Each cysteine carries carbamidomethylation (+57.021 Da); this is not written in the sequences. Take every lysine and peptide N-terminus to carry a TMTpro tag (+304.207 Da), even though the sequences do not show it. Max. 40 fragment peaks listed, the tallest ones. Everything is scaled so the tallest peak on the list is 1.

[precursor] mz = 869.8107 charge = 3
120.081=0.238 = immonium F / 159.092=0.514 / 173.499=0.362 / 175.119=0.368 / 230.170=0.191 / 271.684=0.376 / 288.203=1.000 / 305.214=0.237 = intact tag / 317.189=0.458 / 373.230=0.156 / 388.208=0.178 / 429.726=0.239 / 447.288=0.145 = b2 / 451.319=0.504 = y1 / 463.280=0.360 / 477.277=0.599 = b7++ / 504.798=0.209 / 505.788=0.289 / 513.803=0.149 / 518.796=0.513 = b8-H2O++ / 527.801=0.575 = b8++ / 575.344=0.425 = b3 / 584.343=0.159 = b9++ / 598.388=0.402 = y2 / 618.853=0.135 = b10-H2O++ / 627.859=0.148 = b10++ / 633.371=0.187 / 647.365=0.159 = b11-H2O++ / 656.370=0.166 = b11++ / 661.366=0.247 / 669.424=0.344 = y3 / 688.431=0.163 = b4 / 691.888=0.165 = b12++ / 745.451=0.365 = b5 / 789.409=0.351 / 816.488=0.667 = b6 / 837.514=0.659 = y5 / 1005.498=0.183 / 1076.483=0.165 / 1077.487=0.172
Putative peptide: AAQIGAHTLSGACLDPAAFK, probability 0.99
Modifications: only the fixed ones
Backbone bonds with an ion: 15 of 19
Protein match: Electron transfer flavoprotein-ubiquinone oxidoreductase, mitochondrial (Etfdh, Q6UPE1)
Residues: 105-124
Organism: Rattus norvegicus

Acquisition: This sample is of Rattus norvegicus origin. The sample: material: whole brain. Enzymatic digestion was performed using trypsin. Spectra from Orbitrap Fusion, fragmentation method HCD.